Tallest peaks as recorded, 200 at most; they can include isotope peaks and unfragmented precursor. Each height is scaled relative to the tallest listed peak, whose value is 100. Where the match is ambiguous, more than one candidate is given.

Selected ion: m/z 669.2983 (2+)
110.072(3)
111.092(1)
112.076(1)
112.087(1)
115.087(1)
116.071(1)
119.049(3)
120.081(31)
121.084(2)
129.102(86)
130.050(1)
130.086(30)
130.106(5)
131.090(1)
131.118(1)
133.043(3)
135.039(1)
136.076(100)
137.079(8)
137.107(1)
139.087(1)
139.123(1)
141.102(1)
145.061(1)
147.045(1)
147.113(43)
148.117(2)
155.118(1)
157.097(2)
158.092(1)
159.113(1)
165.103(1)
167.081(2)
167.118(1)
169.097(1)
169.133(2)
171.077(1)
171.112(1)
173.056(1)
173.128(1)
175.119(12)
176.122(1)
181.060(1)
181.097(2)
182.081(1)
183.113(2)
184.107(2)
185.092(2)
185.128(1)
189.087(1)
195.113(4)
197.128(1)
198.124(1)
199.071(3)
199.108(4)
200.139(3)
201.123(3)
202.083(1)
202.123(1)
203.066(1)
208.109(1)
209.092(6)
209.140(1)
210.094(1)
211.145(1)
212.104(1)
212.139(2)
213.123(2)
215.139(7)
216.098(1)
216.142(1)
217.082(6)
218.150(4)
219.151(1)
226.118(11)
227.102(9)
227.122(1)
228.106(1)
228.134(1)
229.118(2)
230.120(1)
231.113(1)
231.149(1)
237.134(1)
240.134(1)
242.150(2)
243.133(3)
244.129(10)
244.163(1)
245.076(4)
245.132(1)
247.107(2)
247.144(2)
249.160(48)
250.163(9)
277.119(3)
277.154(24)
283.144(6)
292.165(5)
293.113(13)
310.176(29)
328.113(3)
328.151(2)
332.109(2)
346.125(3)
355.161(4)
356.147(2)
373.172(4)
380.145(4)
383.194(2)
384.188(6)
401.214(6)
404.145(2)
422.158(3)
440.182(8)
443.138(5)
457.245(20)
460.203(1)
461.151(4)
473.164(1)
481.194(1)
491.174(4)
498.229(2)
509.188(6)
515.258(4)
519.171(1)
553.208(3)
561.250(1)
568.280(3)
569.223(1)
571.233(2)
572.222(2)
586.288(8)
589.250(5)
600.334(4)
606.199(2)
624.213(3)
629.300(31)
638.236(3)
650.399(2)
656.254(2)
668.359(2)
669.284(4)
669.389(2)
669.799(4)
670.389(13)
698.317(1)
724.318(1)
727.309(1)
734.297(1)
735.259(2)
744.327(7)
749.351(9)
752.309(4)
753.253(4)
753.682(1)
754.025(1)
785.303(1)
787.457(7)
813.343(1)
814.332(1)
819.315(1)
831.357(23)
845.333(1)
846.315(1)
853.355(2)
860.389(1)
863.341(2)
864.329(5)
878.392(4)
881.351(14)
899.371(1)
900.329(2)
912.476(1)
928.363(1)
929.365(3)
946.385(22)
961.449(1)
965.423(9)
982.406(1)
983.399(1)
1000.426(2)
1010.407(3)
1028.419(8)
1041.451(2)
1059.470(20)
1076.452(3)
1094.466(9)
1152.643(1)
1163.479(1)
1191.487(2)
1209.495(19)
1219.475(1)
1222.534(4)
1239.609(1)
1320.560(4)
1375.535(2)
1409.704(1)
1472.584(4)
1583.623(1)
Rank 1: KDESEYEFYK, 0.99
Modifications: none
Theoretical neutral mass: 1336.5823 Da
Cleavages seen: 9 of 9
Precursor neutral mass: 1336.582 Da
Residues whose order the peaks leave open: none
Fragment matches:
immonium F	120.081
immonium F isotope	121.084
y(1)-H2O	129.102
y(1)-NH3	130.086
y(1)-H2O isotope	130.106
y(1)-NH3 isotope	131.090
immonium Y	136.076
immonium Y isotope	137.079
y(1)	147.113
y(1) isotope	148.117
int(ES-CO)	189.087
int(ES-H2O)	199.071
int(ES)	217.082
b(2)-H2O	226.118
b(2)-NH3	227.102
b(2)-H2O isotope	227.122
b(2)-NH3 isotope	228.106
b(2)	244.129
int(DE)	245.076
b(2) isotope	245.132
int(EF)	277.119
y(2)-H2O	292.165
int(EY)	293.113
y(2)	310.176
int(ESE-H2O)	328.113
int(DES)	332.109
int(ESE)	346.125
b(3)-H2O	355.161
b(3)-NH3	356.147
b(3)	373.172
int(SEY)	380.145
int(EYE-H2O)	404.145
int(EYE)	422.158
int(YEF)	440.182
y(3)	457.245
b(4)	460.203
int(DESE)	461.151
int(ESEY)	509.188
a(5)	561.250
y(4)-H2O	568.280
int(EYEF)	569.223
b(5)-H2O	571.233
b(5)-NH3	572.222
y(4)	586.288
b(5)	589.250
a(6)	724.318
b(6)-H2O	734.297
y(5)	749.351
b(6)	752.309
a(7)	853.355
y(6)-H2O	860.389
b(7)-H2O	863.341
b(7)-NH3	864.329
y(6)	878.392
b(7)	881.351
y(7)	965.423
a(8)	1000.426
b(8)-H2O	1010.407
b(8)	1028.419
y(8)-H2O	1076.452
y(8)	1094.466
b(9)	1191.487
y(9)	1209.495

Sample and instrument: Species listed for the study: Spodoptera frugiperda and Trichoplusia ni. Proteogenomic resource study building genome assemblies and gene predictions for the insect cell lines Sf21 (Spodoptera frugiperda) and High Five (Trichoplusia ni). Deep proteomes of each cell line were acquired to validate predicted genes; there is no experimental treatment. Experimental condition: strain: Sf21; material: cells; extract: tryptic peptides, high pH reversed-phase prefractionated; method: MaxQuant Andromeda peak list, HCD FTMS. Digest: trypsin. Fragment peaks have been charge-reduced to 1+ wherever their charge could be determined.